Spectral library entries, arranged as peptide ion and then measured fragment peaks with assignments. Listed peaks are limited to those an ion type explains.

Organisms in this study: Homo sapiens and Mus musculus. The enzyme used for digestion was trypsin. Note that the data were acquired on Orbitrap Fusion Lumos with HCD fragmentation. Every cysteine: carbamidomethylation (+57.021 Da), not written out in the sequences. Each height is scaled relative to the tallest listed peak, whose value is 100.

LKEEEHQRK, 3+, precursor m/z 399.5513
1. [147.113,5] = y1
2. [231.098,5] = internal EE-CO
3. [241.082,6] = internal EE-H2O
4. [259.092,5] = internal EE
5. [284.669,18] = y4++
6. [303.213,10] = y2
7. [340.185,11] = y5-H2O++
8. [349.191,9] = y5++
9. [404.706,10] = y6-H2O++
10. [413.260,5] = y3-H2O
11. [413.712,9] = y6++
12. [431.272,28] = y3
13. [469.228,57] = y7-H2O++
14. [478.233,81] = y7++
15. [533.273,8] = y8-H2O++
16. [533.767,24] = y8-NH3++
17. [542.280,100] = y8++
18. [568.330,29] = y4
19. [697.373,21] = y5
20. [826.414,24] = y6
21. [937.445,5] = y7-H2O
22. [955.457,33] = y7
Match confidence: very strong